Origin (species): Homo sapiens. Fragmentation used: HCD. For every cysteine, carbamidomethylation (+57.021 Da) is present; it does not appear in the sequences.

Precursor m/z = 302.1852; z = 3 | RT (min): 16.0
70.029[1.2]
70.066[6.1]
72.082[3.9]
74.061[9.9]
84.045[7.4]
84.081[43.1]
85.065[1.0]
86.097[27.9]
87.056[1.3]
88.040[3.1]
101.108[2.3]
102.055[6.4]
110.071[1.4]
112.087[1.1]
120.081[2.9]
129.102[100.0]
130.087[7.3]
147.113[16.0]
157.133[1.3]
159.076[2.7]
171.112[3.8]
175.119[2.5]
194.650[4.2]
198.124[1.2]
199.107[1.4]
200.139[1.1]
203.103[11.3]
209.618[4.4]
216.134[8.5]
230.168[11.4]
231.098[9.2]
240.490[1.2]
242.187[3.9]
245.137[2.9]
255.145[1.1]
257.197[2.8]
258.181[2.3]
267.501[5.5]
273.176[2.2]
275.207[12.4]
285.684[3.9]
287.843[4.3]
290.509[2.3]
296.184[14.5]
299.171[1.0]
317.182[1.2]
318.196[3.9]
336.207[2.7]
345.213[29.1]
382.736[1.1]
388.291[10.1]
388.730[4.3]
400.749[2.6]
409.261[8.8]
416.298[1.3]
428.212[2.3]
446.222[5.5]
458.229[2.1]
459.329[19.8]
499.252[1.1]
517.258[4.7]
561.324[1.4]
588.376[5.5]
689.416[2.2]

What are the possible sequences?
SKTEALKK, high, 90%

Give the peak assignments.
129.102 is y1-H2O+ | 84.081 is Imm-K-NH3 | 345.213 is y6++ | 86.097 is Imm-L/I | 459.329 is y4+ | 147.113 is y1+ | 296.184 is precursor-H2O+++ | 275.207 is y2+ | 230.168 is y4++ | 203.103 is internal TE-CO | 388.291 is y3+ | 74.061 is y1++ | 231.098 is internal TE | 409.261 is y7++ | 216.134 is b2+ | 84.045 is Imm-E-H2O | 130.087 is y1-NH3+ | 102.055 is Imm-E | 588.376 is y5+ | 446.222 is b4+ | 517.258 is b5+ | 194.650 is y3++ | 242.187 is internal LK | 285.684 is y5-H2O++ | 257.197 is y2-H2O+ | 336.207 is y6-H2O++ | 400.749 is y7-NH3++ | 258.181 is y2-NH3+ | 428.212 is b4-H2O+ | 101.108 is Imm-K | 273.176 is y7+++ | 689.416 is y6+ | 199.107 is b2-NH3+ | 317.182 is b3+ | 198.124 is b2-H2O+ | 499.252 is b5-H2O+ | 299.171 is b3-H2O+